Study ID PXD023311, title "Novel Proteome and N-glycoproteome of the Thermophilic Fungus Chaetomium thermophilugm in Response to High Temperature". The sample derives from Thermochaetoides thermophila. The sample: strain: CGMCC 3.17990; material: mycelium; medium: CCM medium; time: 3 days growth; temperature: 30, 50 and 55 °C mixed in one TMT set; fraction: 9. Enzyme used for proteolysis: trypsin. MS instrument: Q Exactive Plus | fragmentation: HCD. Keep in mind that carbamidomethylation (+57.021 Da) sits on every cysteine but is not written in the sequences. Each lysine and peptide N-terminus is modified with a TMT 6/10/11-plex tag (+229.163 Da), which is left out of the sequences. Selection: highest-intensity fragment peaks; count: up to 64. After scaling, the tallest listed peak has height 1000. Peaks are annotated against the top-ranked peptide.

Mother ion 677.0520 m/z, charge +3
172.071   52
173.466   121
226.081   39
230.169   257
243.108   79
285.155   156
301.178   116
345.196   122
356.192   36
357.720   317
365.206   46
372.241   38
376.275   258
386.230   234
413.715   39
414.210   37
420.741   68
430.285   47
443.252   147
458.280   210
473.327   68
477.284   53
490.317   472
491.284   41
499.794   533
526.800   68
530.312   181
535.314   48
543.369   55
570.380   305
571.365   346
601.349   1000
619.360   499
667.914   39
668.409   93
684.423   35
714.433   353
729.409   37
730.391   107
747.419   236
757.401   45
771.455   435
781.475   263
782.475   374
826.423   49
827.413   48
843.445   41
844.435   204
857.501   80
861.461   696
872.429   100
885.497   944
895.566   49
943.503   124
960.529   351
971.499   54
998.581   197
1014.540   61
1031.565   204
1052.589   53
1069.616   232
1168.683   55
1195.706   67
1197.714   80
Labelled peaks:
y1 376.275
y2 490.317
y3 619.360
y4 747.419
y5 861.461
y6 960.529
y7 1031.565
b2 372.241
b4 530.312
b5 601.349
b6 714.433
b7 771.455
b8 885.497
b9 998.581
b10 1069.616
b11 1168.683
y3-H2O^2 301.178
y4-H2O 729.409
y4-NH3 730.391
y4-H2O^2 365.206
y5-H2O 843.445
y5-NH3 844.435
y6-NH3 943.503
y7-NH3 1014.540
b10-NH3 1052.589
a8 857.501
GN internal 172.071
NQ internal 243.108
LGN internal 285.155
ALGN internal 356.192
intact tag 230.169
Likeliest peptide: AASAALGNLAVNQENK
Match confidence: 0.99
Elemental formula: C81[13C]8H151N23[15N]2O28 | Calculated mass: 2028.1369 Da | Error: -1.4 ppm | Matched intensity: 64% | Bond coverage: 13 of 15 | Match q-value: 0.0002
Probable co-eluting peptide: DLLPNPPK [z=2] - b2 458.280, y2 473.327, y3 570.380, b3 571.365, y4 684.423, y5 781.475